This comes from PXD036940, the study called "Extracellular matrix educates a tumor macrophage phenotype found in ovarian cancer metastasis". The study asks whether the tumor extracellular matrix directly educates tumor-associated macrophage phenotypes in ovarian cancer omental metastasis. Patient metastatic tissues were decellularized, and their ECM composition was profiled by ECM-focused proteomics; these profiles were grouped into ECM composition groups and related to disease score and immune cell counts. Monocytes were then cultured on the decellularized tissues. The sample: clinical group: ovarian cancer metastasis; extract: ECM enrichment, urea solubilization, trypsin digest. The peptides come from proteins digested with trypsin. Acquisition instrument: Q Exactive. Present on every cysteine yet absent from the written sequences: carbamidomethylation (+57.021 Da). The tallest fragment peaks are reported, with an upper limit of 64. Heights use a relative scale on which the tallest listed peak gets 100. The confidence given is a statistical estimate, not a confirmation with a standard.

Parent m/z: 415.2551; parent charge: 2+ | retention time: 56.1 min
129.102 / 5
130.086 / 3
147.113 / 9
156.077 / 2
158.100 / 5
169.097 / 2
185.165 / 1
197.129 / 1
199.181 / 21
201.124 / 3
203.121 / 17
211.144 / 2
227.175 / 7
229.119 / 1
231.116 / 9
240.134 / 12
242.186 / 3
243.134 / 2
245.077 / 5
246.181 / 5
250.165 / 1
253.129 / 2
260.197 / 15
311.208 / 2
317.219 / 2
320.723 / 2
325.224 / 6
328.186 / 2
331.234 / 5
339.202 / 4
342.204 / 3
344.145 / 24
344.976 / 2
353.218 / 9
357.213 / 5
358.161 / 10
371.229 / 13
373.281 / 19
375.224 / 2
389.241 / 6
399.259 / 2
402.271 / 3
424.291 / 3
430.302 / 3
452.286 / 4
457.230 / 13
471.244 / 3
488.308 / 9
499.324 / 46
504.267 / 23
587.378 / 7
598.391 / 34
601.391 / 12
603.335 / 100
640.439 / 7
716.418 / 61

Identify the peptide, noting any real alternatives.
IIDDLLK, 95%

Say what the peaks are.
y1-18 129.102, y1-17 130.086, y1 147.113, a2 199.181, int. ID-28 201.124, b2 227.175, int. ID 229.119, y2-18 242.186, y2 260.197, b3 342.204, int. IDD 344.145, y3 373.281, b4 457.230, y4 488.308, y5 603.335, y6 716.418

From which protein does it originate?
Cytosolic beta-glucosidase (GBA3, Q9H227), residues 103 to 109.